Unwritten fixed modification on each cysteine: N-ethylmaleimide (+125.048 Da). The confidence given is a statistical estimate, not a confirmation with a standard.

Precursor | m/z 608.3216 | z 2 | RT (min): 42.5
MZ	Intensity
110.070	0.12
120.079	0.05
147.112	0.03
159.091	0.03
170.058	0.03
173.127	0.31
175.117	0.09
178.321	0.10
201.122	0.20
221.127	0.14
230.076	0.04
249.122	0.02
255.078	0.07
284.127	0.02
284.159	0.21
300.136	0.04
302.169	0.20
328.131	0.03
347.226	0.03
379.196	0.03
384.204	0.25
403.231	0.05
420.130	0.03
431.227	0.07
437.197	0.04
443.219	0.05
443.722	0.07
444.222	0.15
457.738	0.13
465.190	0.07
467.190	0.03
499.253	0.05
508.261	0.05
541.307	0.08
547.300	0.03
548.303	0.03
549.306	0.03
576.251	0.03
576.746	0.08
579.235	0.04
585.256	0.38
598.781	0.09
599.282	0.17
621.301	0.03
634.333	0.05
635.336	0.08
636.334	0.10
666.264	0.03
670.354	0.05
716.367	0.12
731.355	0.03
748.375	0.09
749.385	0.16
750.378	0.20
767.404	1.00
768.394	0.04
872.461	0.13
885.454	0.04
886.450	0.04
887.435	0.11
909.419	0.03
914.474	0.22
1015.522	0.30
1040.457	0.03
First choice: SLTFPEGHSIK, 50% / SLTFPEGHSLK, 50%
The I/L forms fit the peaks equally well.
Ion assignments (best match):
110.070  immonium H
120.079  immonium F
147.112  y1+
173.127  a2+
201.122  b2+
221.127  int. TF-CO
249.122  int. TF
284.159  b3-H2O+
302.169  b3+
347.226  y3+
384.204  y7++
431.227  b4-H2O+
457.738  y8++
499.253  y9-H2O++
508.261  y9++
541.307  y5+
621.301  int. PEGHSI
670.354  y6+
749.385  y7-H2O+
750.378  y7-NH3+
767.404  y7+
914.474  y8+
1015.522  y9+

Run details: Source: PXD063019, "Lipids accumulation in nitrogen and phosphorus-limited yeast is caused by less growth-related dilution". Species listed for the study: Yarrowia lipolytica and Rhodotorula toruloides. Enzyme: trypsin. Ion dissociation was performed by HCD.